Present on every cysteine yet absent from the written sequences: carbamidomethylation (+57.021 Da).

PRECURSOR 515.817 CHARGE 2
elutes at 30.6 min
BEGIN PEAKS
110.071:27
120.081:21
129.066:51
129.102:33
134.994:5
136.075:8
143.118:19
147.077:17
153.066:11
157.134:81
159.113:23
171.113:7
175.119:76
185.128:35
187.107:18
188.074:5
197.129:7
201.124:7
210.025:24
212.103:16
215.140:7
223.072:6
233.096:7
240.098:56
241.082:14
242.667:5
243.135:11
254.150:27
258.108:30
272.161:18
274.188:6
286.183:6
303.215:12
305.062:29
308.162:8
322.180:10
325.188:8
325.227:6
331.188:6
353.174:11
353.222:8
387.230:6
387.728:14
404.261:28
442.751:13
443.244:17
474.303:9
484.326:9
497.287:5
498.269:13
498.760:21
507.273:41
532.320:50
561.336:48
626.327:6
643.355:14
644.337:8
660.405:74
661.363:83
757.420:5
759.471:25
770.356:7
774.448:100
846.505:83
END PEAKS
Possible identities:
1) ALSVVSTVVR [secure]
PTMs: none; Calculated mass: 1029.6182 Da; Matched intensity: 34%; Bonds covered: 7 of 9; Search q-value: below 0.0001; Species: Homo sapiens; Order taken from the database: A1-L2, T7-V8
Identified fragments:
BEGIN PEAKS
110.071:27 [?]
120.081:21 [?]
129.066:51 [?]
129.102:33 [?]
134.994:5 [?]
136.075:8 [?]
143.118:19 [?]
147.077:17 [?]
153.066:11 [?]
157.134:81 [a2]
159.113:23 [?]
171.113:7 [?]
175.119:76 [y1]
185.128:35 [b2]
187.107:18 [?]
188.074:5 [?]
197.129:7 [?]
201.124:7 [?]
210.025:24 [?]
212.103:16 [?]
215.140:7 [?]
223.072:6 [?]
233.096:7 [?]
240.098:56 [?]
241.082:14 [?]
242.667:5 [?]
243.135:11 [?]
254.150:27 [b3-18]
258.108:30 [?]
272.161:18 [b3]
274.188:6 [y2]
286.183:6 [?]
303.215:12 [?]
305.062:29 [?]
308.162:8 [?]
322.180:10 [?]
325.188:8 [?]
325.227:6 [?]
331.188:6 [?]
353.174:11 [?]
353.222:8 [b4-18]
387.230:6 [?]
387.728:14 [?]
404.261:28 [?]
442.751:13 [?]
443.244:17 [?]
474.303:9 [y4]
484.326:9 [?]
497.287:5 [?]
498.269:13 [?]
498.760:21 [?]
507.273:41 [?]
532.320:50 [?]
561.336:48 [y5]
626.327:6 [?]
643.355:14 [?]
644.337:8 [?]
660.405:74 [y6]
661.363:83 [?]
757.420:5 [?]
759.471:25 [y7]
770.356:7 [?]
774.448:100 [?]
846.505:83 [y8]
END PEAKS

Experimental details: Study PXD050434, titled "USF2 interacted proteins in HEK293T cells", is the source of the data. Taxonomy: Homo sapiens. Enzyme used for proteolysis: trypsin. Instrument: Orbitrap Exploris 240 (fragmentation by HCD).